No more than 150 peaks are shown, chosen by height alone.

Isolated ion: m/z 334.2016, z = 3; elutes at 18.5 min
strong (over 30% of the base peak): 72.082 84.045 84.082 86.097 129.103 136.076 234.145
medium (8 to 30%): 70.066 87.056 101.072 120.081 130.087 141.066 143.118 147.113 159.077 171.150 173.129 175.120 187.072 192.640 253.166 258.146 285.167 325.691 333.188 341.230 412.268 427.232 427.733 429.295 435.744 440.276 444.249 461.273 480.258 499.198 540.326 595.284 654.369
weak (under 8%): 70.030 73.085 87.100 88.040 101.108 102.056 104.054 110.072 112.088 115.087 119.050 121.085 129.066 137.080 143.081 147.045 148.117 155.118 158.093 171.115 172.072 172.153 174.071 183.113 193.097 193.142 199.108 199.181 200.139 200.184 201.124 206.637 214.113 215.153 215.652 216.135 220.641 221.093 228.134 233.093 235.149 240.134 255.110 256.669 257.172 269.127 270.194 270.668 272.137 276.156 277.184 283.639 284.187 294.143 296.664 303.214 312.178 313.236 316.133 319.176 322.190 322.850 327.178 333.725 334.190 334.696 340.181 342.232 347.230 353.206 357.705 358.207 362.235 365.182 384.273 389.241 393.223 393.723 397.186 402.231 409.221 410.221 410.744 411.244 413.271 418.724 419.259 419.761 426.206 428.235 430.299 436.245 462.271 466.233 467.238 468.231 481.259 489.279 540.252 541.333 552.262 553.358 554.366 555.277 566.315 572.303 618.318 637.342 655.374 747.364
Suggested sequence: IRAAQNISK
Confidence in the match: 99%
Alternatives: -
Calculated mass: 999.5825 Da; Intensity explained: 44%; Cleavages seen: 7 of 8; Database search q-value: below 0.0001; Species: Mus musculus; Precursor neutral mass: 999.583 Da
Annotated peaks: 86.097: imm L/I | 234.145: y2 | 84.045: imm Q-NH3 | 129.103: y1-H2O | 84.082: imm K-NH3 | 147.113: y1 | 412.268: b4 | 427.232: int(AQNI) | 130.087: y1-NH3 | 101.072: imm Q | 87.056: imm N | 435.744: y8-NH3++ | 654.369: b6 | 341.230: b3 | 461.273: y4 | 253.166: b2-NH3 | 540.326: b5 | 347.230: y3 | 216.135: y2-H2O | 270.194: b2 | 87.100: imm L/I isotope | 436.245: y8-NH3++ isotope | 384.273: a4 | 572.303: y5-NH3 | 413.271: b4 isotope | 112.088: imm R-NH3 | 637.342: b6-NH3 | 655.374: b6 isotope | 101.108: imm K | 313.236: a3 | 235.149: y2 isotope | 541.333: b5 isotope | 206.637: b4++ | 319.176: b6-NH3++ | 342.232: b3 isotope | 270.668: b5++ | 148.117: y1 isotope | 428.235: int(AQNI) isotope

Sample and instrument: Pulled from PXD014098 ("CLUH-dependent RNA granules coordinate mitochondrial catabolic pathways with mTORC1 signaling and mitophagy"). The sample material stems from Mus musculus. Sample details: material: primary hepatocytes; genotype: liver-specific Cluh knockout. Cleavage enzyme: trypsin. Fragmentation was carried out by HCD, with Q Exactive as the instrument.